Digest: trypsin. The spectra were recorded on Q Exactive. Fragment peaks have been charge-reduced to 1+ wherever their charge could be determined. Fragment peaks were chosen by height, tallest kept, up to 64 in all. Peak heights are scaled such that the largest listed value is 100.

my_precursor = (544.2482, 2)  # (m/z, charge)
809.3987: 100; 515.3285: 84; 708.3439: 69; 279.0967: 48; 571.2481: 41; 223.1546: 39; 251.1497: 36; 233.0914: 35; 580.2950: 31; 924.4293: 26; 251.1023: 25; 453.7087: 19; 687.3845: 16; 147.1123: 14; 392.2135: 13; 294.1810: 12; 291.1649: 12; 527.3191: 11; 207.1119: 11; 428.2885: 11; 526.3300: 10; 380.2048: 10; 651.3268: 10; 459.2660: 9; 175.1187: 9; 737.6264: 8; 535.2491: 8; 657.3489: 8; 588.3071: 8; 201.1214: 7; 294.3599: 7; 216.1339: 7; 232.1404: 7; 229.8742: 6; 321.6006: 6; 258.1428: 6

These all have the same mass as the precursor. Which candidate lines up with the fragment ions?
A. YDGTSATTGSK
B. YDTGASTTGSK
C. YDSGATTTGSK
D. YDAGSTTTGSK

Candidate B. Number of matched b and y ions: 7 for A, 9 for B, 6 for C and 6 for D.

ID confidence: near certain, 99%
Identified fragments:
147.1123	y(1)
291.1649	y(3)
392.2135	y(4)
580.2950	y(6)
651.3268	y(7)
708.3439	y(8)
809.3987	y(9)
924.4293	y(10)
279.0967	b(2)
216.1339	y(2)-H2O
453.7087	y(10)-H2O++
251.1023	a(2)
535.2491	precursor-H2O++